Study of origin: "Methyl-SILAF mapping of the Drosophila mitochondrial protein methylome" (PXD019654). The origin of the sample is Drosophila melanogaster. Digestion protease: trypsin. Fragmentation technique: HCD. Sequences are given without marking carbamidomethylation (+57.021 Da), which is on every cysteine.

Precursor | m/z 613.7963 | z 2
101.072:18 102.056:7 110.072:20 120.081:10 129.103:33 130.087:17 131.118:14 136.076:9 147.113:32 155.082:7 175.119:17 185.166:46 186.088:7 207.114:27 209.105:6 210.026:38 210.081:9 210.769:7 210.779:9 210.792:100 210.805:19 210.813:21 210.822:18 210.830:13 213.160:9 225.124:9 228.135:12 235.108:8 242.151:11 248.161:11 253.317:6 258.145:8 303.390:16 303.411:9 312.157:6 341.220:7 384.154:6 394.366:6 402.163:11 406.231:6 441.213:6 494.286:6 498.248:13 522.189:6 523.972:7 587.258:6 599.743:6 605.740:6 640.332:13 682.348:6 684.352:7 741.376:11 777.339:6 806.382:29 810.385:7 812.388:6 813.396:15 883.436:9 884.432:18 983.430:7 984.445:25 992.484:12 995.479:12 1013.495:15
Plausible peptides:
* SFGGHTAYSATK [99%]
Modified residues: none | Monoisotopic mass: 1225.5728 Da | Mass error: +4.3 ppm | Share of listed intensity explained: 24% | Cleavages seen: 6 of 11 | Observed mass: 1225.578 Da
Matched peaks:
| m/z | ion |
|---|---|
| 129.103 | y1-H2O+ |
| 147.113 | y1+ |
| 207.114 | a2+ |
| 110.072 | imm(H) |
| 130.087 | y1-NH3+ |
| 640.332 | y6+ |
| 992.484 | y10+ |
| 741.376 | y7+ |
| 248.161 | y2+ |
| 120.081 | imm(F) |
| 136.076 | imm(Y) |
| 235.108 | b2+ |
| 406.231 | y4+ |
| 587.258 | b6+ |
| 312.157 | y6-NH3++ |